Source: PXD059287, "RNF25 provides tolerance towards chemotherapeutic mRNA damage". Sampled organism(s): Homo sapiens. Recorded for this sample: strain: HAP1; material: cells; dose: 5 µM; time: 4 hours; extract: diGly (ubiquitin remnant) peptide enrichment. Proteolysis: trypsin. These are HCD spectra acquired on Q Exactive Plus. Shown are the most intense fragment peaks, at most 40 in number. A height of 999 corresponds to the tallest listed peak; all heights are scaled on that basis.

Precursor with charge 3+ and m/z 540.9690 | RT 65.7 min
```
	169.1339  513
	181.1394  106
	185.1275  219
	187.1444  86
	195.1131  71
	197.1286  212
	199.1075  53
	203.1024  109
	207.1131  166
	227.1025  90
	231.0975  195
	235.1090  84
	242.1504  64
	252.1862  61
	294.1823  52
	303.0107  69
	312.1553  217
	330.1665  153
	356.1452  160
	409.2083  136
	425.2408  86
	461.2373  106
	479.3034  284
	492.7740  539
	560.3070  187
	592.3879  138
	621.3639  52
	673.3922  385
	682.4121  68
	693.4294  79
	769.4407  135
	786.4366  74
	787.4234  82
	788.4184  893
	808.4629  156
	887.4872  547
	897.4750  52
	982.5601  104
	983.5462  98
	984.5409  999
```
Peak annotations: 181.1394 is y1 +R[+6.0201], 479.3034 is y4 +AQV, 592.3879 is y5 +L, 693.4294 is y6 +T, 808.4629 is y7 +D, 231.0975 is b2 +TE, 330.1665 is b3 +V, 312.1553 is b3-H2O, 425.2408 is b4-H2O, 203.1024 is a2
Peptide call: TEVIQLEDTLAQVR[+6.0201]
Match confidence: near certain
Mods: a heavy SILAC label on R14; Chemical formula: C63[13C]6H119N19O25; Theoretical neutral mass: 1619.8826 Da; Intensity explained: 19%; Measured neutral mass: 1619.885 Da; Residues whose order the peaks leave open: T1-E2, I4-E7, A11-V13